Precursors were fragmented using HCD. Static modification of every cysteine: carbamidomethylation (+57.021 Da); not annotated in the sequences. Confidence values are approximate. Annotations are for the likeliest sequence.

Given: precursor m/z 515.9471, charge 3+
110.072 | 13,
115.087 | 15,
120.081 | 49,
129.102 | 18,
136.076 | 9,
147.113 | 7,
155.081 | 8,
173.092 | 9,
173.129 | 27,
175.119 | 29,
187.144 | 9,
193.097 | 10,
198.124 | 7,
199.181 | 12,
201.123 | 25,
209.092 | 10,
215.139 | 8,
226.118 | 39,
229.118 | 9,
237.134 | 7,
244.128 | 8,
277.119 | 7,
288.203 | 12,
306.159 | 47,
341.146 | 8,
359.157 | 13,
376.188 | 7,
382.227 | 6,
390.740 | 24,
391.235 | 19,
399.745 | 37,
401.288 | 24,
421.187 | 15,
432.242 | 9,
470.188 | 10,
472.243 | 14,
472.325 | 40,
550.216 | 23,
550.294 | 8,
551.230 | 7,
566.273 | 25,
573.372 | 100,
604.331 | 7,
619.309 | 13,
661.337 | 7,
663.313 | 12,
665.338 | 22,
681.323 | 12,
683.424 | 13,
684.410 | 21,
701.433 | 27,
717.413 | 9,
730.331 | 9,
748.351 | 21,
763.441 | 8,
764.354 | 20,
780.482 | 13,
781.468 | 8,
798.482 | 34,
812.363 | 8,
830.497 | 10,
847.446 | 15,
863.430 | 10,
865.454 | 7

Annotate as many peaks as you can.
120.081 imm(F) | 155.081 TA-H2O internal | 173.092 TA internal | 175.119 y1 | 201.123 DL-CO internal | 226.118 b2-H2O | 229.118 DL internal | 244.128 b2 | 277.119 FE internal | 288.203 y2 | 341.146 b3-H2O | 359.157 b3 | 376.188 DLF internal | 390.740 y7-H2O^2 | 391.235 y7-NH3^2 | 399.745 y7^2 | 401.288 y3 | 472.243 b4 | 472.325 y4 | 573.372 y5 | 619.309 b5 | 683.424 y6-H2O | 684.410 y6-NH3 | 701.433 y6 | 748.351 b6 | 798.482 y7

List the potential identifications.
  DKDLFEPQTALLR, probability 0.99

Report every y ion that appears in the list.
y1, y2, y3, y4, y5, y6 and y7.

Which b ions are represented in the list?
b2, b3, b4, b5 and b6.

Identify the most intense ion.
That's y5 at m/z 573.372, in other words the last 5 residues (TALLR), charge 1+.

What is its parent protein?
Mediator of RNA polymerase II transcription subunit 23 (MED23, Q9ULK4), residues 259 to 271.